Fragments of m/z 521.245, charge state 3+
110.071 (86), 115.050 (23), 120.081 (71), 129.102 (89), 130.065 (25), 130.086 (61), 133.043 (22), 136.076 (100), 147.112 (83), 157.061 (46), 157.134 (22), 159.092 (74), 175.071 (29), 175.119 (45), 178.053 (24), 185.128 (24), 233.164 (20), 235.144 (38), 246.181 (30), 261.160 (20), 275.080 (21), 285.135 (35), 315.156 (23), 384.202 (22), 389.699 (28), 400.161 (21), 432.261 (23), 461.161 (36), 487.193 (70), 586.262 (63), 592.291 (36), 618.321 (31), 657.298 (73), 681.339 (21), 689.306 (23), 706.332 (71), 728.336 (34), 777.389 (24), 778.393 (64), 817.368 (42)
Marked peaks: imm H (110.071), imm F (120.081), y1-H2O (129.102), y1-NH3 (130.086), imm C(cam) (133.043), y1 (147.112), imm W (159.092), a2 (175.071), y2 (246.181), internal-NC[Carbamidomethyl] (275.080), internal-FH (285.135), internal-FHV (384.202), internal-DFH (400.161), y3 (432.261), internal-NC[Carbamidomethyl]W (461.161), b4 (487.193), b5 (586.262), y4 (592.291), b6 (657.298), y5-NH3 (689.306), y5 (706.332), b7 (728.336), y6-NH3 (817.368)
Assignment: SDFHVAAQNC[Carbamidomethyl]WVK
ID confidence: 0.99
Runners-up: none
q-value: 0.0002; Order taken from the database: S1-H4

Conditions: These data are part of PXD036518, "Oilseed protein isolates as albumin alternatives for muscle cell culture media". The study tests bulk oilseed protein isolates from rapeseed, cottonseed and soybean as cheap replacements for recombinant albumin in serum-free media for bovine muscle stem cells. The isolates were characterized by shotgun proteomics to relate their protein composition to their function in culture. Conditions of this sample: organism: Brassica napus; material: rapeseed protein isolate; extract: alkaline extraction, acid precipitation, soluble at pH 7.2, ultrafiltration 3 kDa. Protein cleavage by trypsin. How were the spectra acquired? On Orbitrap Exploris 480, using HCD.